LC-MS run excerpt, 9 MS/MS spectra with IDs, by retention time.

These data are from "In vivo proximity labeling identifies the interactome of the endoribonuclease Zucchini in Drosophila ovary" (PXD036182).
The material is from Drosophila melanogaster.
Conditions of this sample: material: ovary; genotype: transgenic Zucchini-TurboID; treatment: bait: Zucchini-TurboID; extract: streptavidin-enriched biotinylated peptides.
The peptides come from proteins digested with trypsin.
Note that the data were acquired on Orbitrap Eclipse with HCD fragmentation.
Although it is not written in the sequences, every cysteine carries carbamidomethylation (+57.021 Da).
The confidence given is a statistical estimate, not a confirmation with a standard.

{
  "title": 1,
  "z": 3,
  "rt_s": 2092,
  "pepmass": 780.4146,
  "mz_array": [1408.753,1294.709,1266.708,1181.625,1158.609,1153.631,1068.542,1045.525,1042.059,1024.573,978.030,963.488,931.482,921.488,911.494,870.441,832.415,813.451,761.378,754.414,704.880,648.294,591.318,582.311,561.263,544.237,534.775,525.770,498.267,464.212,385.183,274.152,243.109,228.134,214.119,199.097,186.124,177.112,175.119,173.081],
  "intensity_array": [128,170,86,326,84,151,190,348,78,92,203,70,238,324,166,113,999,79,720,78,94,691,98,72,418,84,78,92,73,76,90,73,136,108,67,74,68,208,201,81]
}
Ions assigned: y1 175.119, internal NV-CO 186.124, internal NV 214.119, internal IN 228.134, internal NQ 243.109, b4 385.183, y4 464.212, b5 498.267, b10-H2O++ 525.770, b10++ 534.775, y5-NH3 544.237, y5 561.263, b11-H2O++ 582.311, b11++ 591.318, y6 648.294, b13++ 704.880, b14++ 754.414, y7 761.378, y15++ 813.451, y8 832.415, b8 870.441, y17++ 921.488, y9 931.482, y18++ 978.030, y19++ 1042.059, y10 1045.525, b10 1068.542, a11 1153.631, y11 1158.609, b11 1181.625, a12 1266.708, b12 1294.709, b13 1408.753
Ranked matches:
* AANQLTDRPTIINVAISPSSDR [0.99]
PTMs: none | Monoisotopic mass: 2338.2241 Da | Precursor mass error: -0.9 ppm | Bonds covered: 15 of 21 | Measured neutral mass: 2338.222 Da

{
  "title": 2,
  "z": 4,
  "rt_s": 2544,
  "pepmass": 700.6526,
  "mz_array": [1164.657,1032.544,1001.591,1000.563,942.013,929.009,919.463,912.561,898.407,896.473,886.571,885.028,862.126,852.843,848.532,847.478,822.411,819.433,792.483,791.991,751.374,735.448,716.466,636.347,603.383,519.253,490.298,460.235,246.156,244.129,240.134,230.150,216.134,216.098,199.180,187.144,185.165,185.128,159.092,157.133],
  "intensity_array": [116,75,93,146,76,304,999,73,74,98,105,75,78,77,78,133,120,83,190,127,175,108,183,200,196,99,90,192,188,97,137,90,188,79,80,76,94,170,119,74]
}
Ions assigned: a2 157.133, b2 185.128, y9++ 460.235, y6 636.347, y7 751.374, y8 822.411, y9 919.463, y10 1032.544
Ranked matches:
* LALPKRQILFETTQKIPADGSLFGR [0.90]
PTMs: none | Monoisotopic mass: 2798.5807 Da | Precursor mass error: +0.2 ppm | Bonds covered: 6 of 24 | Measured neutral mass: 2798.581 Da

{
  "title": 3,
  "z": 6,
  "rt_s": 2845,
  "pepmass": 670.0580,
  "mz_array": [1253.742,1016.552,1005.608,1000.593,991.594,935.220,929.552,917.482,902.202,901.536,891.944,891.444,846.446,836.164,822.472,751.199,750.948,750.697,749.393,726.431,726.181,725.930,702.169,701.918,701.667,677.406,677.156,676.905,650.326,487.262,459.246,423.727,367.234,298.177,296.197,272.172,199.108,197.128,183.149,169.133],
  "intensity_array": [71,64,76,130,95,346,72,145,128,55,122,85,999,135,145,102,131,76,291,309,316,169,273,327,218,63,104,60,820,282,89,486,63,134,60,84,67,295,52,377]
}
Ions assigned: a2 169.133, b2 197.128, internal PT 199.108, y2 272.172, internal PVV 296.197, b3 298.177, internal APVV 367.234, y7++ 423.727, y8++ 459.246, y4 487.262, y5 650.326, y6 749.393, b8 822.472, y7 846.446, y8 917.482, b26+++ 935.220, b28+++ 1000.593, y9 1016.552
Ranked matches:
* VPTPLSLNPVYVKVYKPGKKIEAPLAPVVAPVYSQPR [0.90]
PTMs: none | Monoisotopic mass: 4014.3074 Da | Precursor mass error: -0.8 ppm | Bonds covered: 11 of 36 | Measured neutral mass: 4014.304 Da

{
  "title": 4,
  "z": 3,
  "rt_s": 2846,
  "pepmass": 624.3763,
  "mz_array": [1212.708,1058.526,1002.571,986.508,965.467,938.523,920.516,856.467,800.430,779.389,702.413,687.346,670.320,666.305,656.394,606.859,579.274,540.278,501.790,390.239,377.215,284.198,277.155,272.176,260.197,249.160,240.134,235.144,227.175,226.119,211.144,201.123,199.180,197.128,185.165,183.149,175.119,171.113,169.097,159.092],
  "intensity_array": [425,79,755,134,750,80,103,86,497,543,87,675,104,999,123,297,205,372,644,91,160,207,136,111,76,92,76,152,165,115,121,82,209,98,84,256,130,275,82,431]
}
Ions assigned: b2 171.113, b3 284.198, internal IIY 390.239, y8++ 501.790, y10++ 606.859, y11++ 656.394, y8 1002.571, y10 1212.708
Ranked matches:
* AVIIYVPIPQQKVFQK [0.90]
PTMs: none | Monoisotopic mass: 1870.1080 Da | Precursor mass error: -0.5 ppm | Bonds covered: 5 of 15 | Measured neutral mass: 1870.107 Da

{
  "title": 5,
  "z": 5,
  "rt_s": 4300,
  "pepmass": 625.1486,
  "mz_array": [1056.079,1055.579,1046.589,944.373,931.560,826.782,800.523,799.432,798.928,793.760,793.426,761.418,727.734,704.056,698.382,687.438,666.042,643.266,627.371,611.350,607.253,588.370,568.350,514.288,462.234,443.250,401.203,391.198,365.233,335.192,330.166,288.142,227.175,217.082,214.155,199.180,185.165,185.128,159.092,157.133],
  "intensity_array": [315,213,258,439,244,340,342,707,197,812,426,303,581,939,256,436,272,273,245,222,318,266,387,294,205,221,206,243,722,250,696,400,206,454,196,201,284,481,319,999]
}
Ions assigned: a2 157.133, b2 185.128, internal IL-CO 199.180, internal SE 217.082, internal IL 227.175, internal LSE 330.166, y3 335.192, b4 401.203, internal LSEI 443.250, b5 514.288, y11-NH3++ 611.350, b6 627.371, y19+++ 666.042, y20+++ 704.056, y21+++ 727.734, y22+++ 761.418, y23+++ 799.432, y20++ 1055.579, y20++ isotope 1056.079
Ranked matches:
* ALSEILVNTANSAVARMAAGLQLKNHLTSK [0.90]
PTMs: none | Monoisotopic mass: 3120.7078 Da | Precursor mass error: -0.4 ppm | Bonds covered: 10 of 29 | Measured neutral mass: 3120.707 Da

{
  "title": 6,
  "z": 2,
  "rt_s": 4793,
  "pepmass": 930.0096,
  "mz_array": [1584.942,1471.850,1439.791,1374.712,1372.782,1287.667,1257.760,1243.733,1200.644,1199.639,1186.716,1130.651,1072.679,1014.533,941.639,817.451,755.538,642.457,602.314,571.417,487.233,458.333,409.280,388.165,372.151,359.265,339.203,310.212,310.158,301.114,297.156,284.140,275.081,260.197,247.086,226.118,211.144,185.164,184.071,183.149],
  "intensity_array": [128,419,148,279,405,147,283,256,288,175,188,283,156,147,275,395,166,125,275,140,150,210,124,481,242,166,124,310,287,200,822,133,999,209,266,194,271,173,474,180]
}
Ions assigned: b3 301.114, b4 372.151, y8 817.451, y11 1130.651, y12 1243.733
Ranked matches:
* NDAAMLLSIIGITNTVGR [0.90]
PTMs: none | Monoisotopic mass: 1857.9982 Da | Precursor mass error: +3.4 ppm | Bonds covered: 5 of 17 | Measured neutral mass: 1858.005 Da

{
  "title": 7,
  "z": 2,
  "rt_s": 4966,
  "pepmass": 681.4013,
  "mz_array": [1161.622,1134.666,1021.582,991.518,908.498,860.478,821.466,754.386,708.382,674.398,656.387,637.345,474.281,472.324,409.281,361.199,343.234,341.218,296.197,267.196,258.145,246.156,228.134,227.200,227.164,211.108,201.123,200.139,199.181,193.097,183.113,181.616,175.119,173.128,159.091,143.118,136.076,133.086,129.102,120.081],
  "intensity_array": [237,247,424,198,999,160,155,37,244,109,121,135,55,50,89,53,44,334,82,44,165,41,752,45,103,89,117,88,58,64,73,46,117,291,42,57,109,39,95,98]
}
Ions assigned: Imm-Y 136.076, Imm-W 159.091, internal IS-CO 173.128, y1 175.119, internal IS-H2O 183.113, a2 200.139, internal IS 201.123, b2-NH3 211.108, b2 228.134, b3 341.218, y2 361.199, y3 474.281, y4 637.345, y5 708.382, y6 821.466, y7 908.498, y8 1021.582, y9 1134.666
Ranked matches:
* LNLISLAYLWR [0.99]
PTMs: none | Monoisotopic mass: 1360.7867 Da | Precursor mass error: +1.0 ppm | Bonds covered: 9 of 10 | Measured neutral mass: 1360.788 Da

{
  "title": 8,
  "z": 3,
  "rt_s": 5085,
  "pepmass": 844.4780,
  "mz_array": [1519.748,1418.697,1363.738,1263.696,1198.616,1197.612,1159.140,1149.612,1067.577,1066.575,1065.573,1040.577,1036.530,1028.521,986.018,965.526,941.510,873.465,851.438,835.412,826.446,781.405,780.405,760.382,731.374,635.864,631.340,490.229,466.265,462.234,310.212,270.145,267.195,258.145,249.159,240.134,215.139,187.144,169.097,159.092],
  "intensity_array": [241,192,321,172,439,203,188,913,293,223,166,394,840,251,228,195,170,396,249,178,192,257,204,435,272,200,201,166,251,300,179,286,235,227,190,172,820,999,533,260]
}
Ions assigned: a2 187.144, b2 215.139, y2-NH3 258.145, b3-H2O 310.212, y5 631.340, b6 731.374, y6 760.382, y7 873.465, b8 941.510, y8 1036.530, b9 1040.577, y9 1149.612, y19++ 1159.140, y11 1363.738
Ranked matches:
* TLLDKCPLVKTIIYIEDQLQK [0.99]
PTMs: only the fixed ones | Monoisotopic mass: 2530.4080 Da | Precursor mass error: +1.6 ppm | Bonds covered: 10 of 20 | Measured neutral mass: 2530.412 Da

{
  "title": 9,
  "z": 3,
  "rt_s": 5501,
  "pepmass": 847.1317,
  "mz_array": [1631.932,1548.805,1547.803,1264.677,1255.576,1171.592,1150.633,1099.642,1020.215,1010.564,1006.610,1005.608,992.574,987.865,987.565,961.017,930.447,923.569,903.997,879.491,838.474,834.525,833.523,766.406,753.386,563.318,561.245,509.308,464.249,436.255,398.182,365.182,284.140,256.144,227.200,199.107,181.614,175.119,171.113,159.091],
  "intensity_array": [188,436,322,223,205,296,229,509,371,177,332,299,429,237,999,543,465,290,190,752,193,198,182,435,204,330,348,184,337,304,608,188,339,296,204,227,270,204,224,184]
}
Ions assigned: Imm-W 159.091, a2 199.107, b4-H2O 365.182, internal PWN 398.182, b5-H2O 464.249, internal PVGVVG 509.308, internal PWNY 561.245, b6-H2O 563.318, b8 766.406, b9 879.491, y8-CH4SO 923.569, y8 987.565, b10 992.574, y9 1150.633, y10 1264.677, y12 1547.803, y12 isotope 1548.805
Ranked matches:
* EPVGVVGQIIPWNYPLLM[+15.9949]LAWK [0.90]
PTMs: oxidation on M18 | Monoisotopic mass: 2538.3709 Da | Precursor mass error: +0.9 ppm | Bonds covered: 6 of 21 | Measured neutral mass: 2538.373 Da